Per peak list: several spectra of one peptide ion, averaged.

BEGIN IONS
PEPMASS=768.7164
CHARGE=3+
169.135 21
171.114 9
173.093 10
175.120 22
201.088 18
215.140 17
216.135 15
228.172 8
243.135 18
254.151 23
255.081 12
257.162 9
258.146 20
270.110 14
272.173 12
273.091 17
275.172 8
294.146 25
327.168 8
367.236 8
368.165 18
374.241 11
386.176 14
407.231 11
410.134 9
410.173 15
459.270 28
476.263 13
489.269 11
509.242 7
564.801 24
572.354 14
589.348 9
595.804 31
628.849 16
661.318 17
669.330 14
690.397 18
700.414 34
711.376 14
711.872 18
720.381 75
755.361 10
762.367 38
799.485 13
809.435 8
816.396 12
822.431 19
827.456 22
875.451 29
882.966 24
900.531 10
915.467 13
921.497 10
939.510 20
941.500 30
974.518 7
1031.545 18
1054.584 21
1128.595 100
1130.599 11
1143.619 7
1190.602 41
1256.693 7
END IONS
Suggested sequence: MS[+79.9663]KIFDFVKPGVITGDDVQK (confidence 99%)
Modifications: phosphorylation on S2
Chemical formula: C101H163N24O33PS
Calculated monoisotopic mass: 2303.1273 Da
Intensity explained: 36%
From protein: Fructose-bisphosphate aldolase class 2 (fbaA, P0AB71)
Assignments: internal PGV at 254.151, y2-H2O at 257.162, y2-NH3 at 258.146, y2 at 275.172, internal PGVI at 367.236, y3 at 374.241, internal FDF at 410.173, y4 at 489.269, internal FDFV at 509.242, y11++ at 564.801, y12++ at 628.849, y6 at 661.318, y7 at 762.367, y15++ at 809.435, y8 at 875.451, y16++ at 882.966, y17++ at 939.510, y9 at 974.518, y10 at 1031.545, y11 at 1128.595, y12 at 1256.693

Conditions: Origin (species): Escherichia coli. Method used for fragmentation: HCD.